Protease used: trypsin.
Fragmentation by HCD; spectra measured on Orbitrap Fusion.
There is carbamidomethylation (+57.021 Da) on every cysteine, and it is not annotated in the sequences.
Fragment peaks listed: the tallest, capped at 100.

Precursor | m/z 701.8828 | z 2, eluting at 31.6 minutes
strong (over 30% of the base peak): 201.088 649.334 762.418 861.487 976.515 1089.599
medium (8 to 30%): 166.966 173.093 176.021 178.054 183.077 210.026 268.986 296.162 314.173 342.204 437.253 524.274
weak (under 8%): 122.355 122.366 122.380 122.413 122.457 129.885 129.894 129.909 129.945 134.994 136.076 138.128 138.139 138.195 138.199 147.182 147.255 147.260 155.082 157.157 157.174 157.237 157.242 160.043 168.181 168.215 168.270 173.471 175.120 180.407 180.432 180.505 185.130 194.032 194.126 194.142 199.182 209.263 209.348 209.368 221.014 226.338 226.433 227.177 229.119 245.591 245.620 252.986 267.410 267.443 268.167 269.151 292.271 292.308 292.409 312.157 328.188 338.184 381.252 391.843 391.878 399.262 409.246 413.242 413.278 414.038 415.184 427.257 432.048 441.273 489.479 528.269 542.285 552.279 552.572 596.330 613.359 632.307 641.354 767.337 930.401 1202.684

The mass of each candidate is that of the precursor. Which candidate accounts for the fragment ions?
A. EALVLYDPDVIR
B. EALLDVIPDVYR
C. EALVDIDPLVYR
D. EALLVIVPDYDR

Option B, EALLDVIPDVYR.

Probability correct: 99%
Labelled peaks:
y1+	175.120
y2+	338.184
y3+	437.253
y4+	552.279
y5+	649.334
y6+	762.418
y7+	861.487
y8+	976.515
y9+	1089.599
y10+	1202.684
b2+	201.088
b3+	314.173
b4+	427.257
b5+	542.285
b6+	641.354
y5-NH3+	632.307
b2-H2O+	183.077
b3-H2O+	296.162
b4-H2O+	409.246
b5-H2O+	524.274
a2+	173.093
a4+	399.262
a6+	613.359
internal-AL	185.130
internal-LL-CO	199.182
internal-LL	227.177
internal-LD	229.119
internal-PDV	312.157
internal-LDV	328.188
internal-LLD	342.204
internal-ALLD	413.242
internal-LLDV	441.273
immonium Y	136.076